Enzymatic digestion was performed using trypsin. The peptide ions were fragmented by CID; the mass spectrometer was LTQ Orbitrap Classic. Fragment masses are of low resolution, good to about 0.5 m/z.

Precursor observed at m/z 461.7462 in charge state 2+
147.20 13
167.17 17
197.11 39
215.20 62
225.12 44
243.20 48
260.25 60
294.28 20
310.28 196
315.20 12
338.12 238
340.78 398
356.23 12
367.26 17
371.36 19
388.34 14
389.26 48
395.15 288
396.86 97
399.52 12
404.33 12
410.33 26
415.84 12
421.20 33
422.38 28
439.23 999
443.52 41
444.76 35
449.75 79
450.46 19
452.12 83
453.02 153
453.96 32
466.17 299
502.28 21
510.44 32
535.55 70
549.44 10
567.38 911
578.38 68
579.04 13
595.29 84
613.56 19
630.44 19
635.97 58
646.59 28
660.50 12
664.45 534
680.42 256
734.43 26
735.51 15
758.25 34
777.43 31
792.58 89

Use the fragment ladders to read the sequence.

Precursor record: m/z 461.7462 | charge 2+ | neutral mass 921.478 Da.

y-ion series, C-terminus onward, starting at 19.018 (water plus a proton):
y1 147.20: +128.18 = K/Q
y2 310.28: +163.08 = Y
y3 439.23: +128.95 = E
y4 510.44: +71.21 = A
y5 567.38: +56.94 = G
y6 680.42: +113.04 = L/I
Whole peptide (MH+) minus the last y ion: 242.07 = a gap that could be E + L/I, or K/Q + N

Sequence with mass gaps: [242.07 Da]LGAEY(K/Q). Mass does not tell L from I, so L stands for either.

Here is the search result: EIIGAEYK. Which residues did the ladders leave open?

242.07 Da is EI, whose residues add up to 242.127.
The peptide's calculated mass is 921.481 Da.

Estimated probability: 99%
Fragment assignments: 147.20: y1, 310.28: y2, 439.23: y3, 510.44: y4, 567.38: y5, 680.42: y6, 340.78: y6(2+), 243.20: b2, 421.20: y3-H2O, 225.12: b2-H2O, 338.12: b3-H2O, 395.15: b4-H2O, 466.17: b5-H2O, 595.29: b6-H2O, 215.20: a2, 453.02: precursor-H2O(2+)